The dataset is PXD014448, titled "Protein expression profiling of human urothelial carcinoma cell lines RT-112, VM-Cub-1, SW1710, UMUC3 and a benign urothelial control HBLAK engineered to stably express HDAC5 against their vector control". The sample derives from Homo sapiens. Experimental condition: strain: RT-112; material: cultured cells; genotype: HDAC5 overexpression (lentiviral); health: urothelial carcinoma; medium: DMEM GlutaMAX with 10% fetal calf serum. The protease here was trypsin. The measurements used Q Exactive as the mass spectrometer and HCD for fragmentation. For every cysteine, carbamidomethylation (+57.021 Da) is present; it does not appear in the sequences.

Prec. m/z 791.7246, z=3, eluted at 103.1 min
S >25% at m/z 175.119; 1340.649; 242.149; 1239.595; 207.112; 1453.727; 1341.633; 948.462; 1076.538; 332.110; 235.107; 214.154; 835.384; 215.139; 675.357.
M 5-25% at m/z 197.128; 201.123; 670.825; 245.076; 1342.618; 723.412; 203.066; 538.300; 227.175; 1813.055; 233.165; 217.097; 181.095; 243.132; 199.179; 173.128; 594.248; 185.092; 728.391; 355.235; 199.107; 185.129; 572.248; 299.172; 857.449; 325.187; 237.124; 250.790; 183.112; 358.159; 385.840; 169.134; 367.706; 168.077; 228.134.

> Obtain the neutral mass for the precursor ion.
2372.152 Da, the result of (m/z minus 1.00728) times 3.

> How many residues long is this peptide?
Peptide length = 19 residues.

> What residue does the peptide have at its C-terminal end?
Arginine, i.e. R.

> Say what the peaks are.
* 175.119 = y1+
* 1340.649 = y10+
* 242.149 = int. LQ
* 1239.595 = y9+
* 207.112 = a2+
* 1453.727 = y11+
* 948.462 = y7+
* 1076.538 = y8+
* 332.110 = int. SDE
* 235.107 = b2+
* 214.154 = int. LQ-CO
* 835.384 = y6+
* 215.139 = int. LT
* 675.357 = y5+
* 197.128 = int. LT-H2O
* 670.825 = y10++
* 245.076 = int. DE
* 203.066 = int. SD
* 538.300 = y4+
* 227.175 = int. IL
* 217.097 = b2-H2O+
* 243.132 = int. EL
* 199.179 = int. IL-CO
* 355.235 = int. LQI
* 358.159 = int. DEL

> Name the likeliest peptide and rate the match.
{"FSSDELQILTYQLCHTYVR": "99%"}

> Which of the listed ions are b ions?
b2.